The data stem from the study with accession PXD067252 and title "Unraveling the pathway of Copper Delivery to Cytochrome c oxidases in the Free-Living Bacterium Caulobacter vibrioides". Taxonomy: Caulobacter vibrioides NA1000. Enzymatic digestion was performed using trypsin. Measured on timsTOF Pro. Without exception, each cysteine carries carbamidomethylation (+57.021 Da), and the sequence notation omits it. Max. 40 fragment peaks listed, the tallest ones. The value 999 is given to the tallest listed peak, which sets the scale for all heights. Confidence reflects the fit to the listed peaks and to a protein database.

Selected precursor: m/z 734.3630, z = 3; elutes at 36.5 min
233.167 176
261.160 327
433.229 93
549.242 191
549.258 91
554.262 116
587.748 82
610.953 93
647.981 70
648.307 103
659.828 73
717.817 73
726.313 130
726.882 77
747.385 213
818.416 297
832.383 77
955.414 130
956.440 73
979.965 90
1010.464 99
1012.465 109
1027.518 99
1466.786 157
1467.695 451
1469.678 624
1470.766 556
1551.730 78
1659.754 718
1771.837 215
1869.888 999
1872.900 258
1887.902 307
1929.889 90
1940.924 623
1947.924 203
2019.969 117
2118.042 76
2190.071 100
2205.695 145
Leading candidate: FLAPIPEDERGDLMAAYHR - 90%
Formula: C98H149N27O29S
Monoisotopic mass: 2200.0735 Da
Explained intensity: 37%
Bonds covered: 4 of 18
Organism: Caulobacter vibrioides
Observed mass: 2200.067 Da
Residues whose order the peaks leave open: P4-I5, P6-R19
Annotation: [(233.167, "a2"), (261.160, "b2"), (1027.518, "y18^2"), (1659.754, "y14"), (1869.888, "y16"), (1872.900, "b17-NH3"), (1940.924, "y17")]